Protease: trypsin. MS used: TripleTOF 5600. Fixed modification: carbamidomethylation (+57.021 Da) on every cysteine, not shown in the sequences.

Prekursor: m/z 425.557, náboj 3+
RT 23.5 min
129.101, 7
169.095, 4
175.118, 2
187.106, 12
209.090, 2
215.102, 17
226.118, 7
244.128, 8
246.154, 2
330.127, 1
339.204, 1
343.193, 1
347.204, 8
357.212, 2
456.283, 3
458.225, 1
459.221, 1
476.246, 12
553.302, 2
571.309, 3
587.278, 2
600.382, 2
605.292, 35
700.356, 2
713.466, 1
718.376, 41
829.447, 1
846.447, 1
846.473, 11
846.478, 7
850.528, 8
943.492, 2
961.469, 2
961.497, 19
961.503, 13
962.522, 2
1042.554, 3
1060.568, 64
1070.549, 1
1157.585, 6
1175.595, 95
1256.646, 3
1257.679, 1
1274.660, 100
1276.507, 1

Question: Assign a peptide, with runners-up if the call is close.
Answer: VDVDKLEETAR
Match probability: 99%
Alternative assignments: n/a

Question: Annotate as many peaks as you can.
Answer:
y1 +R: 175.118
y2 +A: 246.154
y3 +T: 347.204
y4 +E: 476.246
y5 +E: 605.292
y6 +L: 718.376
y7 +K: 846.473
y8 +D: 961.497
y9 +V: 1060.568
y10 +D: 1175.595
b2 +VD: 215.102
y4-NH3: 459.221
y5-H2O: 587.278
y6-H2O: 700.356
y7-NH3: 829.447
y8-H2O: 943.492
y9-H2O: 1042.554
y10-H2O: 1157.585
a2: 187.106
parent: 1274.660
internal DK: 244.128
internal DVD: 330.127
internal DKL: 357.212
internal VDKL: 456.283
internal DVDK: 458.225

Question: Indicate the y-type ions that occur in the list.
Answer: y1, y2, y3, y4, y5, y6, y7, y8, y9 and y10.